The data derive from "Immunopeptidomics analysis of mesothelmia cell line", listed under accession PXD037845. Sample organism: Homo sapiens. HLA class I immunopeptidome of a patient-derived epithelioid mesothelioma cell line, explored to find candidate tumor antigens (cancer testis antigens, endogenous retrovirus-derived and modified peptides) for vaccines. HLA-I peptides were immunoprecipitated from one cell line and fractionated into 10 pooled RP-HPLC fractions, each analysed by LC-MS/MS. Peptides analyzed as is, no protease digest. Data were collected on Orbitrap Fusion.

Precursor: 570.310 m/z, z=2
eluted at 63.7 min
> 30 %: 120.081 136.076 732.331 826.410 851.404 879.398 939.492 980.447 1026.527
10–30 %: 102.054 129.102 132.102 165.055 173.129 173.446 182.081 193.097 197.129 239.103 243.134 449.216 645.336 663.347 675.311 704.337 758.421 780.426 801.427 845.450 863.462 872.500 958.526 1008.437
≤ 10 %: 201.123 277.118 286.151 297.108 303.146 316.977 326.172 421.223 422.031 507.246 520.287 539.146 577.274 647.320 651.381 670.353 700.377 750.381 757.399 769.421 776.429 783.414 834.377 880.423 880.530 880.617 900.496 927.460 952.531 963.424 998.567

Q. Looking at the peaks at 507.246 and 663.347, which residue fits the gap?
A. Measured gap 156.101 versus residue mass 156.101: a match to arginine (R).

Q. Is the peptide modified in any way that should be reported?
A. None.

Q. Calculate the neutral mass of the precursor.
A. M = (m/z − 1.00728) × 2 = 1138.605 Da.

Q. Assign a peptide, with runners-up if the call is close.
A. ISIYRPIDY (0.99)

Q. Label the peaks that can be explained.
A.
Y immonium	136.08
a2	173.13
y1	182.08
b2	201.12
y2	297.11
int(PID)	326.17
y4	507.25
int(SIYR)	520.29
y5-H2O	645.34
y5	663.35
y6	826.41
y7	939.49
y8	1026.53